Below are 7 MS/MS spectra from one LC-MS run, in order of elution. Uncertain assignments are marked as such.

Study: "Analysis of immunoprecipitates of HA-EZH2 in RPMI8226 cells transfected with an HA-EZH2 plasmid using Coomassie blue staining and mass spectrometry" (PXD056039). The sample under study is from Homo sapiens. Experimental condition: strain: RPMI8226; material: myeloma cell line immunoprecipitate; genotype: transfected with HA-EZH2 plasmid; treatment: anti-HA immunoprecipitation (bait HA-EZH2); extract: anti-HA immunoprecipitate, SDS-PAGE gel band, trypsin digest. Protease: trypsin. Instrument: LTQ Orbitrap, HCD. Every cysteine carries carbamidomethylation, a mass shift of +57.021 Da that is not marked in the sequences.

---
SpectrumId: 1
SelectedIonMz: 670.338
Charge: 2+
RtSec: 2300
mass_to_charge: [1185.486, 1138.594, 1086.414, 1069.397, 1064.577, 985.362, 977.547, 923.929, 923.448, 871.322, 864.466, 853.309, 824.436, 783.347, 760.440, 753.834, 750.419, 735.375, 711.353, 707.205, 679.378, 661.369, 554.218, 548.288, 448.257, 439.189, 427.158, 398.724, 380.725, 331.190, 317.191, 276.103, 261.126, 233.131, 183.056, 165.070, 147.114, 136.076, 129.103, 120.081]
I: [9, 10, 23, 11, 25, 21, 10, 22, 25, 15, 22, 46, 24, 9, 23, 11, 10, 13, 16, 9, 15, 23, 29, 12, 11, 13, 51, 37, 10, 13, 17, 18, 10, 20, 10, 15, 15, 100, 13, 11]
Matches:
* M[Oxidation]QSINAGFQSLK (99%)
Ions assigned: 120.08 (imm F) | 129.10 (y1-H2O) | 147.11 (y1) | 276.10 (b2) | 331.19 (y6-H2O++) | 661.37 (y6-H2O) | 679.38 (y6) | 750.42 (y7) | 864.47 (y8) | 977.55 (y9) | 1064.58 (y10)

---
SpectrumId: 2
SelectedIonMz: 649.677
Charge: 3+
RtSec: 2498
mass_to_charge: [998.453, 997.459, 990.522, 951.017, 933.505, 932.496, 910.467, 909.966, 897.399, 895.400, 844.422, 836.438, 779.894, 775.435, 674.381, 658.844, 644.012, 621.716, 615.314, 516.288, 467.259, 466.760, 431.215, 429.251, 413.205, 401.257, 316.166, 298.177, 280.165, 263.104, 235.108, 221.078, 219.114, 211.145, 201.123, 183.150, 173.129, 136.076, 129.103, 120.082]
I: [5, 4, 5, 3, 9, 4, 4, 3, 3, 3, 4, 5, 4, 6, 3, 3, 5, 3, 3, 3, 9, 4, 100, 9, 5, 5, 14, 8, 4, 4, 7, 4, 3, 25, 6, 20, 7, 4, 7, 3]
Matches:
* KFLENPDLSQTEEKLR (90%)
Ions assigned: 120.08 (imm F) | 615.31 (b5-NH3) | 644.01 (p-NH3+++) | 674.38 (y5) | 775.44 (y6) | 779.89 (y13++) | 836.44 (y14++) | 844.42 (b7) | 909.97 (y15++) | 910.47 (y15++ isotope) | 990.52 (y8)

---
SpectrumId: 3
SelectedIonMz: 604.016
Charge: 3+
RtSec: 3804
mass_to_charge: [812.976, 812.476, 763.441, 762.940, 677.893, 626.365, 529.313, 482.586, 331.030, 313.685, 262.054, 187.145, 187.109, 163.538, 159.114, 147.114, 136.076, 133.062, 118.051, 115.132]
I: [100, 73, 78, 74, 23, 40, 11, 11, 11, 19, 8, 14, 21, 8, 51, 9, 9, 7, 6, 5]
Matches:
* SVVGISRPFQIPPGSLR (90%)
Ions assigned: 159.11 (a2) | 187.11 (b2) | 313.69 (y6++) | 529.31 (y5) | 626.37 (y6) | 677.89 (y12++) | 762.94 (y14++) | 763.44 (y14++ isotope) | 812.48 (y15++) | 812.98 (y15++ isotope)

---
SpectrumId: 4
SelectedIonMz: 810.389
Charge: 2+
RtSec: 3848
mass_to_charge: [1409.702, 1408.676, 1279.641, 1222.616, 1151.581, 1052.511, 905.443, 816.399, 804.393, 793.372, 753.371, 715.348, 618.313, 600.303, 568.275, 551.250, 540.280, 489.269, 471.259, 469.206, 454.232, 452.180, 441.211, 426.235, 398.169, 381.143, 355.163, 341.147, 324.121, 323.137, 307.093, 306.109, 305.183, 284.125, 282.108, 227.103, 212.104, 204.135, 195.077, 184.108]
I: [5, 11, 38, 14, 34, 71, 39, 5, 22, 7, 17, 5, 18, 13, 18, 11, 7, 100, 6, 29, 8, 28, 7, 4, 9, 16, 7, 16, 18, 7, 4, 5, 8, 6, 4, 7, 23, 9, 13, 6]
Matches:
* NPEGAVFTWEPSTGK (99%)
Ions assigned: 184.11 (a2) | 195.08 (b2-NH3) | 204.14 (y2) | 212.10 (b2) | 227.10 (int. PE) | 284.13 (int. PEG) | 305.18 (y3) | 323.14 (b3-H2O) | 324.12 (b3-NH3) | 341.15 (b3) | 355.16 (int. PEGA) | 381.14 (b4-NH3) | 398.17 (b4) | 441.21 (a5) | 452.18 (b5-NH3) | 454.23 (int. PEGAV) | 469.21 (b5) | 471.26 (y5-H2O) | 489.27 (y5) | 540.28 (a6) | 551.25 (b6-NH3) | 568.28 (b6) | 600.30 (y6-H2O) | 618.31 (y6) | 715.35 (b7) | 753.37 (y14++) | 804.39 (y7) | 816.40 (b8) | 905.44 (y8) | 1052.51 (y9) | 1151.58 (y10) | 1222.62 (y11) | 1279.64 (y12) | 1408.68 (y13)

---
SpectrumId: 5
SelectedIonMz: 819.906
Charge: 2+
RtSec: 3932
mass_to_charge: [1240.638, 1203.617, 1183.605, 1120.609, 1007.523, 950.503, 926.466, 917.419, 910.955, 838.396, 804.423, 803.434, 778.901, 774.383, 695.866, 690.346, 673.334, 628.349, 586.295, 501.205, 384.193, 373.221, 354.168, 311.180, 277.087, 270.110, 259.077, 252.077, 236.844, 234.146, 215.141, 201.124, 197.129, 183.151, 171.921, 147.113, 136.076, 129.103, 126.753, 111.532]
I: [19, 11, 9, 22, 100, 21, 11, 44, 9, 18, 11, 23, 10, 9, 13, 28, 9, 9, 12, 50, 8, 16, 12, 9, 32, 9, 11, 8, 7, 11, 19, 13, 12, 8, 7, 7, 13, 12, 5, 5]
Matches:
* ELEM[Oxidation]IGFIENNVSK (99%)
Ions assigned: 129.10 (y1-H2O) | 147.11 (y1) | 215.14 (a2) | 234.15 (y2) | 259.08 (int. EM[Oxidation]-H2O) | 277.09 (int. EM[Oxidation]) | 354.17 (b3-H2O) | 501.21 (b4-H2O) | 690.35 (y6) | 803.43 (y7) | 950.50 (y8) | 1007.52 (y9) | 1120.61 (y10)

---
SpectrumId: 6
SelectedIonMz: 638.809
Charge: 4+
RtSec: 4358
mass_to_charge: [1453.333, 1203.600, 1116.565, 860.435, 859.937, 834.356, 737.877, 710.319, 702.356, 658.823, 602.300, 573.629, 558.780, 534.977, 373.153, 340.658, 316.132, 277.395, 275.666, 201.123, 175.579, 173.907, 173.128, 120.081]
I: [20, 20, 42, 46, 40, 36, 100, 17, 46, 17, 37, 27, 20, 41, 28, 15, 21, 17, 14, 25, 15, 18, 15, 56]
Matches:
* EGFGLSENPFASLSPDEQKDEKK (60%)
Ions assigned: 120.08 (imm F) | 173.13 (int. LS-CO) | 201.12 (int. LS) | 316.13 (b3-H2O) | 373.15 (b4-H2O) | 558.78 (y9++) | 573.63 (y15+++) | 602.30 (y10++) | 702.36 (y12++) | 737.88 (y13++) | 834.36 (b8) | 859.94 (y15++) | 860.44 (y15++ isotope) | 1116.57 (y9) | 1203.60 (y10)

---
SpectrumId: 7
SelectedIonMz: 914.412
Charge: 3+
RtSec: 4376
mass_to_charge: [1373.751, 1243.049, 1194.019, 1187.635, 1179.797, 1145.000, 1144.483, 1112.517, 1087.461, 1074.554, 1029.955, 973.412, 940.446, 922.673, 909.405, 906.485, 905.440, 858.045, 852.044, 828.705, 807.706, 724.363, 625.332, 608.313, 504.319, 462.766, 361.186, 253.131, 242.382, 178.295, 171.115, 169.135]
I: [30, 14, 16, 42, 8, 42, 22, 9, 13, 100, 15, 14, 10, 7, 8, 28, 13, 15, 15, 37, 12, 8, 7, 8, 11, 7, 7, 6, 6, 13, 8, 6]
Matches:
* LGSPVDNLEDM[Oxidation]DRDDLTDDSVFTR (90%)
Ions assigned: 171.12 (b2) | 724.36 (y6) | 828.71 (y21+++) | 940.45 (y8) | 973.41 (y16++) | 1029.96 (y17++) | 1144.48 (y19++) | 1194.02 (y20++)